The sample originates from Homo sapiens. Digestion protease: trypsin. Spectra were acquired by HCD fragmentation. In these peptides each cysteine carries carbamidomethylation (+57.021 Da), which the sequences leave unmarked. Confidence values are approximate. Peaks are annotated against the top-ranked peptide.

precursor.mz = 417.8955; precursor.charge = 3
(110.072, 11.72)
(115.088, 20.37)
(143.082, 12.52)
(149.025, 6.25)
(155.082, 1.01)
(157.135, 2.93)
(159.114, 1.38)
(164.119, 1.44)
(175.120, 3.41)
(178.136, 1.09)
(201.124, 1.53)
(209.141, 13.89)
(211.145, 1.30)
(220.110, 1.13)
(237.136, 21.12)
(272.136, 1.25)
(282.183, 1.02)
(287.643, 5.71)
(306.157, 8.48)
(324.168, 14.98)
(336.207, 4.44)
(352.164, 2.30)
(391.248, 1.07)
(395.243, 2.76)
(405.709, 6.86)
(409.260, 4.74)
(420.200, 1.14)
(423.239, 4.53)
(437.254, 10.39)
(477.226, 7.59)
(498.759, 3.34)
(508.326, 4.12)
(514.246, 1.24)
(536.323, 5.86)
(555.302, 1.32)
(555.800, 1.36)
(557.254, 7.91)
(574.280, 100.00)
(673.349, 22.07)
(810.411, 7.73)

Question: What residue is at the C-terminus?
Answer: Residue: arginine (R).

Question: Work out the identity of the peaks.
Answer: y1 = 175.12 | y3 = 420.20 | y4 = 477.23 | y5 = 574.28 | y5++ = 287.64 | y6 = 673.35 | y7 = 810.41 | y7++ = 405.71 | y9++ = 498.76 | y10++ = 555.30 | b2 = 143.08 | y2-NH3 = 272.14 | y5-NH3 = 557.25 | a2 = 115.09 | int(PG) = 155.08 | int(LS) = 201.12 | int(VH-CO) = 209.14 | int(VH) = 237.14 | int(SVH-H2O) = 306.16 | int(SVH) = 324.17 | int(VHV) = 336.21 | int(SVHV) = 423.24 | int(LSVH) = 437.25 | imm H = 110.07 | y10++ 13C = 555.80

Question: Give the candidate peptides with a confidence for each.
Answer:
* AALSVHVPGMNR, high

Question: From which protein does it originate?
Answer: Lysine-specific histone demethylase 2 (KDM1B, Q8NB78), residues 256 to 267.